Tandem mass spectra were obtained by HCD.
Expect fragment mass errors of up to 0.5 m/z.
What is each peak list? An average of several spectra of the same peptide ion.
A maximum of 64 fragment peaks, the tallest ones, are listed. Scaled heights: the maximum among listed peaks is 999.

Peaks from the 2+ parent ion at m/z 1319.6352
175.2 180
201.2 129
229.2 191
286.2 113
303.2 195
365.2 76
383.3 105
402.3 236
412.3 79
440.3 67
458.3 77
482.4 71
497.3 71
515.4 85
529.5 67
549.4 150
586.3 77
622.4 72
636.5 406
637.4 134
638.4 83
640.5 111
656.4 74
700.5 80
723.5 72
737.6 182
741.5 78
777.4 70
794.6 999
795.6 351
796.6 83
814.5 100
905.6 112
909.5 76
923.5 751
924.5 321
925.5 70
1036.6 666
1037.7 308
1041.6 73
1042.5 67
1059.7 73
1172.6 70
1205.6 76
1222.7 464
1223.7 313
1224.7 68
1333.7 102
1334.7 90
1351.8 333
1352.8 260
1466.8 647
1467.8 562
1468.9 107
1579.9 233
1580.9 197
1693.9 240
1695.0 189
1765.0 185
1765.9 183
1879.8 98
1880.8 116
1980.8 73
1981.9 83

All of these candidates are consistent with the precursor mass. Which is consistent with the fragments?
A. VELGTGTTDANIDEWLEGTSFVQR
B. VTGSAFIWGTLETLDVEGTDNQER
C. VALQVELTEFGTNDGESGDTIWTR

The peptide is VELGTGTTDANIDEWLEGTSFVQR (A).

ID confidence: 0.99
Peak annotations:
794.6 → y_7
923.5 → y_8
1036.6 → y_9
1466.8 → y_12
1467.8 → y_12+i
1222.7 → y_10
636.5 → y_5
795.6 → y_7+i
1351.8 → y_11
924.5 → y_8+i
1223.7 → y_10+i
1037.7 → y_9+i
1352.8 → y_11+i
1693.9 → y_14
402.3 → y_3
1579.9 → y_13
1580.9 → y_13+i
303.2 → y_2
229.2 → b_2
1695.0 → y_14+i
1765.0 → y_15
1765.9 → y_15+i
737.6 → y_6
175.2 → y_1
549.4 → y_4
637.4 → y_5+i
201.2 → a_2
1880.8 → y_16+i
286.2 → y_2-NH3
905.6 → y_8-H2O
640.5 → b_7-H2O
1333.7 → y_11-H2O
1879.8 → y_16
741.5 → b_8-H2O
1059.7 → b_11
482.4 → b_5-H2O
777.4 → y_7-NH3
1172.6 → b_12
529.5 → a_6